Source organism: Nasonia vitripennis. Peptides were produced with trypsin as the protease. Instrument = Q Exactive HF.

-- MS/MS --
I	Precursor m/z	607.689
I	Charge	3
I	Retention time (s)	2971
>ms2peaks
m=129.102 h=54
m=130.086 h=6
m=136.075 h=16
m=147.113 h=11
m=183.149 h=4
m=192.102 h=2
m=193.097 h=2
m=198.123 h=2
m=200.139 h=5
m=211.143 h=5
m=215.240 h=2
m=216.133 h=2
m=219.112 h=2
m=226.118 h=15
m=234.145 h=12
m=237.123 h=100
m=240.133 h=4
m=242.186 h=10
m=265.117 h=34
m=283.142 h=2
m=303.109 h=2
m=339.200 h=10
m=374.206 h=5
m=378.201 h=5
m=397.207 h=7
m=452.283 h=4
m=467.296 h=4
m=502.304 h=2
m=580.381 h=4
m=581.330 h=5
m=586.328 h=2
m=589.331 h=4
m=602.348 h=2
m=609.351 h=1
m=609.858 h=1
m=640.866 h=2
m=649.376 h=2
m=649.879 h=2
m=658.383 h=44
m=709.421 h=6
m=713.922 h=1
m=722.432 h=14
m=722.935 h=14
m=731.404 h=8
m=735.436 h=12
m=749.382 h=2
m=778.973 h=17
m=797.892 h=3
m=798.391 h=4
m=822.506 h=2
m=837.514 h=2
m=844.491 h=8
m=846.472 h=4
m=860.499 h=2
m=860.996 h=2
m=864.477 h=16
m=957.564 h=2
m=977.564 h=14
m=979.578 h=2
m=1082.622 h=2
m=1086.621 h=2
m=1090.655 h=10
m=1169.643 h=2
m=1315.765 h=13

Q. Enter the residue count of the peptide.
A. 15 residues long.

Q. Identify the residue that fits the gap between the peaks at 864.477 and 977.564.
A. The residue matching the gap of 113.087 is leucine or isoleucine (L/I), residue mass 113.084.

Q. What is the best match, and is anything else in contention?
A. TYLKPQLLEKPLYSK (99%)

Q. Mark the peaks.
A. 129.102 = y1-H2O | 130.086 = y1-NH3 | 136.075 = imm Y | 147.113 = y1 | 183.149 = PL-CO internal | 198.123 = PQ-CO internal | 211.143 = PL internal | 216.133 = y2-H2O | 226.118 = PQ internal | 234.145 = y2 | 237.123 = a2 | 242.186 = LK internal | 265.117 = b2 | 339.200 = PQL internal | 374.206 = PLY internal | 378.201 = b3 | 397.207 = y3 | 452.283 = PQLL internal | 467.296 = LKPQ internal | 502.304 = YLKP internal | 581.330 = PQLLE internal | 586.328 = b5-NH3 | 589.331 = y5-H2O | 609.858 = y10²⁺ | 649.376 = y11-H2O²⁺ | 649.879 = y11-H2O²⁺ M+1 | 658.383 = y11²⁺ | 709.421 = PQLLEK internal | 713.922 = y12-NH3²⁺ | 722.432 = y12²⁺ | 722.935 = y12²⁺ M+1 | 731.404 = b6 | 735.436 = y6 | 778.973 = y13²⁺ | 844.491 = b7 | 846.472 = y7-H2O | 860.499 = y14²⁺ | 860.996 = y14²⁺ M+1 | 864.477 = y7 | 957.564 = b8 | 977.564 = y8 | 1086.621 = b9 | 1090.655 = y9 | 1315.765 = y11

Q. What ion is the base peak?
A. The peak at m/z 237.123 is assigned to a2, which represents the first 2 residues (TY), charge 1+, minus CO.

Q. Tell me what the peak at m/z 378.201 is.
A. The m/z 378.201 peak is b3, meaning the first 3 residues (TYL), charge 1+.

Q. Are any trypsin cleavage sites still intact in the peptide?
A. No site was missed.